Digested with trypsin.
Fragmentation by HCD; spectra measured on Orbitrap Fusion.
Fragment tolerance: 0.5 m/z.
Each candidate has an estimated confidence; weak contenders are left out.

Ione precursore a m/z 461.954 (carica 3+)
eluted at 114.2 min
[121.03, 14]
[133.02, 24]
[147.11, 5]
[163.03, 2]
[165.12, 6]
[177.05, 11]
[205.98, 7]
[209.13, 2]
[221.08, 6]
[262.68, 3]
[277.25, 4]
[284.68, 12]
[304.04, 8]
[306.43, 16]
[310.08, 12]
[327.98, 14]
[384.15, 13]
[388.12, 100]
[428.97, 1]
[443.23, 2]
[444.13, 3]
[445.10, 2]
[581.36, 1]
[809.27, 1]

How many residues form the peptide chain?
Peptide length = 11 residues.

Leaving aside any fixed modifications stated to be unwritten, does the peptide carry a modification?
Negative.

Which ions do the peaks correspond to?
147.11 (y1), 388.12 (y3), 310.08 (y5++), 444.13 (y7++), 384.15 (b3)

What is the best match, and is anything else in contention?
NIRLLRTELQK (strong)

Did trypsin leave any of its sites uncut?
Yes; the enzyme missed 2, after R3 and R6.